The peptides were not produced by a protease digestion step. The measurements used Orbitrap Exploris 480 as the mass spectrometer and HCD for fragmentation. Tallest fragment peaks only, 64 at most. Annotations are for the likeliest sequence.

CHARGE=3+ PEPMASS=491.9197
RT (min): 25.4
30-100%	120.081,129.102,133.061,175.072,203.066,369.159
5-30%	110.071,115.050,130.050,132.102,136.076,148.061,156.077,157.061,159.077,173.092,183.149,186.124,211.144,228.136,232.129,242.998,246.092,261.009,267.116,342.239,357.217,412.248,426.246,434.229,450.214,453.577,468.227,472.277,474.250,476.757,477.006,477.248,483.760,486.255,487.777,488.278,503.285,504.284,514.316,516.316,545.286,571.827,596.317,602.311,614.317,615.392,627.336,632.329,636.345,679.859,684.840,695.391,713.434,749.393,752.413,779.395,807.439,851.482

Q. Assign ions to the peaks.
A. y1 = 132.102; a2 = 175.072; b2 = 203.066; y3 = 342.239; y12+++ = 453.577; y9++ = 514.316; y10++ = 571.827; y11-H2O++ = 627.336; y11++ = 636.345; y12++ = 679.859

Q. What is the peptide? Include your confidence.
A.
* DSEDKDKEGKPLL	firm